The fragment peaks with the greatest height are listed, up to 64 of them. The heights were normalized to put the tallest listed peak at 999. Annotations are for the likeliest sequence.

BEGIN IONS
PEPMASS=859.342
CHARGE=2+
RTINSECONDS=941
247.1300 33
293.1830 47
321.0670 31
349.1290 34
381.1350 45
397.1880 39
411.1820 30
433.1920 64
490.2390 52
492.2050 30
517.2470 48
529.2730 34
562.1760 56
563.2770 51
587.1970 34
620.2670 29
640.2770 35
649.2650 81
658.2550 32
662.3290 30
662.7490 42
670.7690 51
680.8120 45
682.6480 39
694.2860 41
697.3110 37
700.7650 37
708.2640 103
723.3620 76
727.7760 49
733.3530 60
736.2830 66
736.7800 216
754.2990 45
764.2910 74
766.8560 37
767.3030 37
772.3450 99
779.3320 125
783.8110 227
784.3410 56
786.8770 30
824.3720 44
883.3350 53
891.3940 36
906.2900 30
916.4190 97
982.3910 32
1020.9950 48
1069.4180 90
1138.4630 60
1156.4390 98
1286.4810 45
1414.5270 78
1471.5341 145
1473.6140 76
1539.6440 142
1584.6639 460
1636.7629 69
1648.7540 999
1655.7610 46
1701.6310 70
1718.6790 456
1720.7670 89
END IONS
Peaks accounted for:
y2 +LD 247.1300
y4 +EG 433.1920
y6 +SE 649.2650
y7 +D 764.2910
b6 754.2990
b7 +E 883.3350
b9 +AD 1069.4180
b10 +S 1156.4390
b12 +EE 1414.5270
b13 +G 1471.5341
b13++ 736.2830
b14 +L 1584.6639
b13-NH3++ 727.7760
b14-H2O++ 783.8110
Best candidate: SYKMEDEADSEEGLD (firm, 99%)
Modified residues: none
Theoretical neutral mass: 1716.6672 Da
Explained intensity: 27%
Cleavages seen: 9 of 14
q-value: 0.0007
Neutral mass: 1716.669 Da
Specificity: one end was not made by the enzyme
Residues whose order the peaks leave open: S1-D6

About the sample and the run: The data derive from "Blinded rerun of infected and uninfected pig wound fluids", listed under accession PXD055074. Taxon: Sus scrofa domesticus. Experimental condition: material: wound fluid from dressing; time: 24 hours post infection (day 1); extract: endogenous peptides (30 kDa filtrate). Digestion: trypsin. For these measurements the instrument was timsTOF HT.